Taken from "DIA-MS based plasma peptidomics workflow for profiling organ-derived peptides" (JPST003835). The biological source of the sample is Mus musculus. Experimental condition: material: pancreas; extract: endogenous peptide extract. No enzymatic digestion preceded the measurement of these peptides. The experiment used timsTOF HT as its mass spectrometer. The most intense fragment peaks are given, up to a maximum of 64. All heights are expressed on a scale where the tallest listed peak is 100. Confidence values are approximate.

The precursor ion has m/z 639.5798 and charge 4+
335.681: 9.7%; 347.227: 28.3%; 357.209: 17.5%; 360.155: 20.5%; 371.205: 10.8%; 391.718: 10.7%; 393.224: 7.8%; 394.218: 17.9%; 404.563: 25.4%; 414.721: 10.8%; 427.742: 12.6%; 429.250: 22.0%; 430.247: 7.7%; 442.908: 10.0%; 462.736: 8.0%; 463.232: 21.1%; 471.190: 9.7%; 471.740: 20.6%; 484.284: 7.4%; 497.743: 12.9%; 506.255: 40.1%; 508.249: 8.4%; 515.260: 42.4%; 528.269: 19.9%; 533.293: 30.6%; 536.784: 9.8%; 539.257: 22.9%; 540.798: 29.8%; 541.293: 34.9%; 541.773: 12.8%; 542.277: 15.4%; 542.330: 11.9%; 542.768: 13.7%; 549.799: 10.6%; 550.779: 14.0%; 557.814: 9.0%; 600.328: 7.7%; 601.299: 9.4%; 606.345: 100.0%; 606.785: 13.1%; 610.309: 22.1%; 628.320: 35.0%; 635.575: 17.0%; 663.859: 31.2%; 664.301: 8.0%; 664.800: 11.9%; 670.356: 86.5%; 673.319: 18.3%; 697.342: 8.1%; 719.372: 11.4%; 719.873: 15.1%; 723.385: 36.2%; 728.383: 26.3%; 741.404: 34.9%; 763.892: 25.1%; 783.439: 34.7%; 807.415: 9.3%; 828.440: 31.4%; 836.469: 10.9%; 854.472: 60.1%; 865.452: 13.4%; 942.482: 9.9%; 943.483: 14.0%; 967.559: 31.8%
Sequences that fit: {"GKAHFSISNSAEDPFIAIHADSKL": 0.99}
Mods: none; Theoretical neutral mass: 2554.2816 Da; Explained intensity: 81%; Backbone bonds with an ion: 17 of 23; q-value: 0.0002; Precursor neutral mass: 2554.290 Da
Fragment matches: {"335.681": "y6++", "347.227": "y3", "360.155": "int DPF", "371.205": "b7++", "393.224": "int AIHA", "394.218": "b4", "404.563": "y11+++", "414.721": "b8++", "427.742": "y8++", "429.250": "int PFIA", "442.908": "y12+++", "462.736": "b9-H2O++", "463.232": "b9-NH3++", "471.740": "b9++", "484.284": "y9++", "506.255": "b10-H2O++", "515.260": "b10++", "533.293": "y5", "541.293": "b5", "541.773": "b11-H2O++", "542.277": "b11-H2O++ iso1", "550.779": "b11++", "557.814": "y10++", "600.328": "a6", "606.345": "y11++", "606.785": "b12-NH3++", "610.309": "b6-H2O", "628.320": "b6", "663.859": "y12++", "664.301": "b13-NH3++", "664.800": "b13-NH3++ iso1", "670.356": "y6", "719.372": "y13-H2O++", "719.873": "y13-NH3++", "723.385": "b7-H2O", "728.383": "y13++", "741.404": "b7", "763.892": "y14++", "783.439": "y7", "807.415": "y15++", "828.440": "b8", "836.469": "y8-H2O", "854.472": "y8", "942.482": "b9", "943.483": "b18++", "967.559": "y9"}